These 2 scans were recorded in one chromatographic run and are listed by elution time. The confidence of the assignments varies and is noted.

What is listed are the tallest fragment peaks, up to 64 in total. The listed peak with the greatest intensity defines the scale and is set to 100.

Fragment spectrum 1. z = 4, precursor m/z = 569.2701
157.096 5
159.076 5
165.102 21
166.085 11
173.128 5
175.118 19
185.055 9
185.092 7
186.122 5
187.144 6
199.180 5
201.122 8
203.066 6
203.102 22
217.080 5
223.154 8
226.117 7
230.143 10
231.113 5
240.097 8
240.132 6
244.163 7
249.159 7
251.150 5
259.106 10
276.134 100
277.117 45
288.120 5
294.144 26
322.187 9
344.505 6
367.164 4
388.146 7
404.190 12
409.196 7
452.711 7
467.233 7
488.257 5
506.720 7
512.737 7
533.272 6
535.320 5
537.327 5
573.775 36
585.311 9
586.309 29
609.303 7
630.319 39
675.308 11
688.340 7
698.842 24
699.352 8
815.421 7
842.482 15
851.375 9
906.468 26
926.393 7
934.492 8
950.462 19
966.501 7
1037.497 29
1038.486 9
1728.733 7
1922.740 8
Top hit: unassigned
Precursor neutral mass: 2273.051 Da

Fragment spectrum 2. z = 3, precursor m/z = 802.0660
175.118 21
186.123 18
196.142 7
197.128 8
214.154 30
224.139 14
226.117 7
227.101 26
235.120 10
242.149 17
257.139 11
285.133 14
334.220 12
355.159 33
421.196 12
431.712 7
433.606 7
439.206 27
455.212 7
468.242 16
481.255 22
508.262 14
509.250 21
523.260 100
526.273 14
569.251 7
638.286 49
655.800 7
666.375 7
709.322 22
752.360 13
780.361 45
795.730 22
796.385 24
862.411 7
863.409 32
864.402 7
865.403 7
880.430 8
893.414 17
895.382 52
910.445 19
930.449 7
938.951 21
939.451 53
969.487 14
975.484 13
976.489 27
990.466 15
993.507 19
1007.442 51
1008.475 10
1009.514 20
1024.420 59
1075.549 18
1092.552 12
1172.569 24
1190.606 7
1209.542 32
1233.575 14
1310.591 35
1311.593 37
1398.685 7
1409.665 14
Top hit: no confident match
Precursor neutral mass: 2403.176 Da

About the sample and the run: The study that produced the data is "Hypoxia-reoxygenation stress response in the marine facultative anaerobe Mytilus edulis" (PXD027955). Species of origin: Mytilus edulis. Digestive gland mitochondria; Pro-Q Diamond phosphoprotein enrichment; short SDS-PAGE, in-gel reduction, alkylation, trypsin digestion, StageTip cleanup; nano-LC reversed phase ESI-MS/MS on Q Exactive Plus, label-free. Conditions of this sample: material: digestive gland mitochondria; extract: phosphoprotein enrichment; treatment: normoxic control. Cleavage enzyme: trypsin.